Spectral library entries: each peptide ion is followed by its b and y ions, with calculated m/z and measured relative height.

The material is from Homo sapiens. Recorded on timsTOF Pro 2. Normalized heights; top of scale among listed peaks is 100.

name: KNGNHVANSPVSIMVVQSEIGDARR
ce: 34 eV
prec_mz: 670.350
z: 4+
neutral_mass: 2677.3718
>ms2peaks
331.220; 16 = y2
344.198; 20 = y6++
402.257; 47 = y3
452.236; 59 = y8++
510.254; 16 = b10++
516.265; 22 = y9++
517.284; 40 = y4
551.268; 14 = b5
565.799; 34 = y10++
574.306; 42 = y5
615.333; 53 = y11++
650.337; 37 = b6
680.854; 100 = y12++
687.390; 52 = y6
737.396; 17 = y13++
780.912; 50 = y14++
830.446; 17 = y15++
878.972; 39 = y16++
903.464; 18 = y8
922.488; 35 = y17++
979.510; 58 = y18++
1015.028; 29 = y19++

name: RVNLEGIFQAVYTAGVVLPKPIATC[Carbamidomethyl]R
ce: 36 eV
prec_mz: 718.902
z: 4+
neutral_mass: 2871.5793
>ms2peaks
359.189; 40 = y6++
391.730; 23 = b7++
436.197; 7 = y3
465.264; 7 = b8++
471.763; 8 = y8++
483.304; 38 = b4
507.234; 7 = y4
529.293; 82 = b9++
564.812; 76 = b10++
577.839; 35 = y10++
612.346; 28 = b5
627.374; 25 = y11++
655.884; 75 = y12++
669.368; 40 = b6
691.403; 28 = y13++
717.371; 33 = y6
741.927; 49 = y14++
782.452; 100 = b7
823.458; 31 = y15++
872.993; 16 = y16++
908.511; 49 = y17++
909.499; 53 = b17++
929.520; 47 = b8
942.519; 90 = y8
972.540; 16 = y18++
1055.603; 35 = y9
1057.579; 52 = b9
1128.616; 44 = b10
1154.671; 26 = y10
1227.684; 18 = b11
1310.761; 14 = y12

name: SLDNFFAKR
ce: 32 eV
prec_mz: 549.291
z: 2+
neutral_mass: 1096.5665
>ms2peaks
303.214; 34 = y2
316.150; 44 = b3
374.251; 40 = y3
430.193; 55 = b4
521.319; 71 = y4
577.262; 8 = b5
668.388; 84 = y5
782.431; 37 = y6
897.458; 100 = y7

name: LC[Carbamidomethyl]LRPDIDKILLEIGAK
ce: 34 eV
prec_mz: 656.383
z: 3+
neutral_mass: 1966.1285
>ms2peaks
272.157; 23 = b4++
274.122; 30 = b2
275.171; 35 = y3
388.255; 23 = y4
434.739; 56 = b7++
492.826; 8 = y9++
517.298; 67 = y5
543.307; 7 = b4
556.300; 64 = b9++
606.882; 45 = y11++
612.842; 100 = b10++
630.382; 38 = y6
669.384; 38 = b11++
743.466; 67 = y7
755.387; 42 = b6
790.447; 33 = b13++
790.972; 45 = y14++
847.514; 42 = y15++
856.550; 49 = y8
868.471; 8 = b7
911.019; 46 = b16++
927.529; 17 = y16++
983.498; 7 = b8
984.645; 16 = y9
1111.593; 38 = b9
1224.677; 26 = b10
1327.783; 7 = y12
1337.761; 8 = b11
1424.836; 7 = y13

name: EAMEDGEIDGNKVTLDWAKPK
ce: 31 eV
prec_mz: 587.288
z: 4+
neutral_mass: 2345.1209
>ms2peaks
244.166; 65 = y2
315.192; 27 = y5++
443.298; 23 = y4
593.353; 49 = y10++
629.377; 36 = y5
678.885; 30 = y12++
736.399; 100 = y13++
744.404; 57 = y6
792.941; 25 = y14++
857.462; 27 = y15++
857.488; 54 = y7
859.383; 13 = b16++
885.973; 11 = y16++
943.486; 55 = y17++
958.536; 76 = y8
1057.604; 65 = y9
1100.515; 23 = b20++

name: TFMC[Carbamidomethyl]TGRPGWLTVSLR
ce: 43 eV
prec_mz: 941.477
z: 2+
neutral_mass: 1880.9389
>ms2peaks
249.123; 45 = b2
474.303; 37 = y4
641.242; 100 = b5
854.365; 90 = b7
1028.589; 18 = y9
1507.719; 16 = b13

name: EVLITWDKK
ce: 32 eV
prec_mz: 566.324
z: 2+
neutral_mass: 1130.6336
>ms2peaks
275.208; 74 = y2
342.202; 14 = b3
390.235; 100 = y3
455.286; 61 = b4
576.314; 80 = y4
677.362; 45 = y5
790.446; 62 = y6
903.530; 57 = y7

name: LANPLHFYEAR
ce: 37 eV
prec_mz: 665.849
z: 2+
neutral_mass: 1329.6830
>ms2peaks
299.171; 100 = b3
509.308; 50 = b5
538.262; 40 = y4
685.330; 32 = y5
822.389; 36 = y6
1032.526; 57 = y8
1146.569; 12 = y9

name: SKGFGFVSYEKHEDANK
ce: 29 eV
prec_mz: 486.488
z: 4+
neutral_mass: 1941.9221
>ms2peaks
239.126; 53 = b5++
357.164; 58 = y6++
420.224; 77 = b4
447.220; 100 = y4
485.733; 50 = y8++
487.243; 17 = b9++
567.265; 64 = y9++
576.262; 100 = y5
610.781; 41 = y10++
624.314; 35 = b6
660.315; 32 = y11++
713.321; 45 = y6
970.459; 33 = y8

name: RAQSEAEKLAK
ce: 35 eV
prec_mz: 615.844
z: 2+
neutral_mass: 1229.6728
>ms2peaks
331.234; 54 = y3
356.204; 73 = b3
459.329; 80 = y4
572.279; 84 = b5
588.372; 14 = y5
643.316; 39 = b6
659.409; 38 = y6
772.358; 62 = b7
900.453; 85 = b8
1013.537; 100 = b9
1084.575; 15 = b10

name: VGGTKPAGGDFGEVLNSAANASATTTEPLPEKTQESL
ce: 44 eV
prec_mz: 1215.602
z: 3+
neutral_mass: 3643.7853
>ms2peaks
611.351; 36 = b7
636.815; 53 = b14++
705.378; 11 = y6
793.894; 23 = b17++
840.421; 10 = b10
864.931; 12 = b19++
921.953; 100 = b20++
931.473; 48 = y8
958.976; 21 = y18++
994.495; 59 = y19++
1000.987; 10 = b22++
1044.557; 12 = y9
1073.529; 21 = y21++
1130.551; 66 = y22++
1141.610; 12 = y10
1173.553; 23 = b13
1188.077; 11 = b26++
1252.599; 53 = b27++
1270.652; 12 = y11
1272.622; 10 = b14
1357.667; 46 = b29++
1385.706; 40 = b15
1472.748; 12 = y13
1573.796; 50 = y14

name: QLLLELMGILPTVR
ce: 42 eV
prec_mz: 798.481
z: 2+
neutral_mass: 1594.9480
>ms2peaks
468.318; 38 = b4
472.288; 85 = y4
585.372; 55 = y5
597.361; 24 = b5
755.477; 49 = y7
886.518; 45 = y8
1128.645; 100 = y10
1354.813; 73 = y12

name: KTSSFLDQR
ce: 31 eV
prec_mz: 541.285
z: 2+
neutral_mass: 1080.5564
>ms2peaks
303.178; 100 = y2
317.182; 8 = b3
418.204; 41 = y3
531.289; 9 = y4
678.357; 44 = y5
765.389; 80 = y6
779.393; 35 = b7
852.421; 63 = y7
953.469; 26 = y8

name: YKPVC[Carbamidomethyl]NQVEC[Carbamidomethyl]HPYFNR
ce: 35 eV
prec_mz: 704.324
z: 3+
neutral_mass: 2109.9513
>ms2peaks
292.166; 46 = b2
348.677; 50 = y5++
389.218; 23 = b3
417.206; 17 = y6++
436.230; 50 = y3
488.287; 45 = b4
497.222; 81 = y7++
561.743; 15 = y8++
599.294; 19 = y4
611.277; 36 = y9++
648.317; 6 = b5
675.306; 7 = y10++
696.346; 100 = y5
732.328; 28 = y11++
812.343; 89 = y12++
833.405; 40 = y6
861.877; 25 = y13++
910.404; 78 = y14++
911.906; 54 = b14++
993.436; 16 = y7
1118.530; 22 = b9
1122.479; 31 = y8
1221.547; 23 = y9
1278.561; 23 = b10
1349.606; 6 = y10
1463.648; 7 = y11
1623.679; 22 = y12